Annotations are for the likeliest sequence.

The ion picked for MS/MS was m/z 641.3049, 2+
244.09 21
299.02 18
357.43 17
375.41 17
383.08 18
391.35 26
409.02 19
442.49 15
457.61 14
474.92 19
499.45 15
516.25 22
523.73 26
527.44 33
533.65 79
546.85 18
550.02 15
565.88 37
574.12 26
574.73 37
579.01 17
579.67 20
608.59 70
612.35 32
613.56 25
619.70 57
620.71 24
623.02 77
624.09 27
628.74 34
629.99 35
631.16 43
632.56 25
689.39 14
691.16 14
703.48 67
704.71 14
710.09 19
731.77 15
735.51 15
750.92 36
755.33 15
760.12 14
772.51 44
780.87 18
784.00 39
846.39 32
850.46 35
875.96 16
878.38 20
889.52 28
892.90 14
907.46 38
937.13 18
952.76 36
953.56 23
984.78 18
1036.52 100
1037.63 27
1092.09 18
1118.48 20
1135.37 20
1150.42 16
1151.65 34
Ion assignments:
1036.52: y8
703.48: y5
907.46: y7
850.46: y6
1037.63: y8 M+1
632.56: prec-H2O(2+)
1118.48: b9-NH3
1135.37: b9
1150.42: y9
691.16: b6-NH3
Hits:
- MNEGFEWQLK [99%]
Modified residues: none | Formula: C58H84N14O17S | Calculated monoisotopic mass: 1280.5860 Da | Bonds covered: 6 of 9 | Protein: Dual specificity protein phosphatase 12 (DUSP12, Q9UNI6) | Residues: 154-163 | Precursor neutral mass: 1280.595 Da

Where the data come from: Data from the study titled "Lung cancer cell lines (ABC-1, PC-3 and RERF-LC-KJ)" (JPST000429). The biological material was derived from Homo sapiens. The sample: strain: RERF-LC-KJ; material: cells; health: lung adenocarcinoma. Proteins were cut into peptides with trypsin. Acquired on LTQ Orbitrap with CID. Low-resolution MS/MS; allow 0.5 m/z on fragment masses.